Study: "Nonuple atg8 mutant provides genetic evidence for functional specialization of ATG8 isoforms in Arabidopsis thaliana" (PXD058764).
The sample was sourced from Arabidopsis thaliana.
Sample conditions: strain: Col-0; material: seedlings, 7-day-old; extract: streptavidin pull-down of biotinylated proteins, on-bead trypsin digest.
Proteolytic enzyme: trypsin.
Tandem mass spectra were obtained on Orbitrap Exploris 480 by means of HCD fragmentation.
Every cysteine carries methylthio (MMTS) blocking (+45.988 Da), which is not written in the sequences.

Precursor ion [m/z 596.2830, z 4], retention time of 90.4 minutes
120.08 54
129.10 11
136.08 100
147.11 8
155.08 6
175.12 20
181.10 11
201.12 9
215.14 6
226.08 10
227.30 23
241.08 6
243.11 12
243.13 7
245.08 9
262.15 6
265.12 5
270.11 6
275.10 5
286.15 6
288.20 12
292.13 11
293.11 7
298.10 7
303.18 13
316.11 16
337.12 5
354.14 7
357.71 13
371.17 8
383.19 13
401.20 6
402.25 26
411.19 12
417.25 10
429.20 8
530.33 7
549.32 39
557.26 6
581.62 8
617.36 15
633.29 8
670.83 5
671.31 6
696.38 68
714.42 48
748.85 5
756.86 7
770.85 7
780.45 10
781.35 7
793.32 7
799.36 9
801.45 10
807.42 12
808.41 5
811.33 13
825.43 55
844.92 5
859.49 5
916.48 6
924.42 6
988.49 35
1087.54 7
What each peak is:
- 175.12: y1
- 288.20: y2
- 417.25: y3
- 530.33: y4
- 617.36: y5
- 714.42: y6
- 357.71: y6 2+
- 801.45: y7
- 916.48: y8
- 1087.54: y10
- 292.13: b2
- 811.33: b7
- 924.42: b8
- 275.10: b2-NH3
- 793.32: b7-H2O
- 270.11: int(PDG)
- 298.10: int(EEG-H2O)
- 316.11: int(EEG)
- 429.20: int(IEEG)
- 633.29: int(PDGSYL)
- 136.08: imm. Y
Interpretation: YQPDGSYLIEEGNDSPSLELR
Confidence in the match: very strong
PTMs: none
Calculated monoisotopic mass: 2381.1023 Da
Mass error: +0.2 ppm
Observed mass: 2381.103 Da
Order not shown by the fragments: Y1-Q2, P3-Y7, I9-E11, G12-N13